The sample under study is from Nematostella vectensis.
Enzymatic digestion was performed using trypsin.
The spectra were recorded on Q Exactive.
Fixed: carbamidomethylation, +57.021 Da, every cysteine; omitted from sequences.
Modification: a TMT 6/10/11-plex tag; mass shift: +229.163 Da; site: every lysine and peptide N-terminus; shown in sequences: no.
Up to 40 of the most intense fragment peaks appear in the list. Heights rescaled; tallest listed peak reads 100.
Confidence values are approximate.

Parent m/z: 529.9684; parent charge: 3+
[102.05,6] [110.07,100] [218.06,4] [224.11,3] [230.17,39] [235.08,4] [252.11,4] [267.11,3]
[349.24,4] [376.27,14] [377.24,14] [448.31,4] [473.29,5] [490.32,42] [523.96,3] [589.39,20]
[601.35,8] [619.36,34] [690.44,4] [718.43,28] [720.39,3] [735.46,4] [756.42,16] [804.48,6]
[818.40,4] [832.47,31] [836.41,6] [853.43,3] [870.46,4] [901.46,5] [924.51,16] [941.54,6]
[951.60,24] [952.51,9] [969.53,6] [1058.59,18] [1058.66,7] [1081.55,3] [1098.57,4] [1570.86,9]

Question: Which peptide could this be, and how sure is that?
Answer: {"FVLENHENK": 0.99}

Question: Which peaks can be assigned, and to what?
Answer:
mz,ion
102.05,E immonium
110.07,H immonium
224.11,NH-CO internal
230.17,tag ion
252.11,NH internal
267.11,HE internal
349.24,a1
376.27,y1
377.24,b1
448.31,a2
473.29,y2-NH3
490.32,y2
523.96,precursor-H2O^3
589.39,b3
601.35,y3-H2O
619.36,y3
690.44,a4
718.43,b4
756.42,y4
804.48,a5
832.47,b5
853.43,y5-NH3
870.46,y5
941.54,a6
952.51,b6-NH3
969.53,b6
1081.55,b7-NH3
1098.57,b7

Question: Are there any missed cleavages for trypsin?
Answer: No site was missed.

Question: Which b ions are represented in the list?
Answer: b1, b3, b4, b5, b6 and b7.

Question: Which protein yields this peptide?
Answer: Adipose-secreted signaling protein (NEMVEDRAFT_v1g245796, A7SK21), residues 114 to 122.

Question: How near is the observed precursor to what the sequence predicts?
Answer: Theoretical m/z = 529.9680, thus error = +0.7 ppm.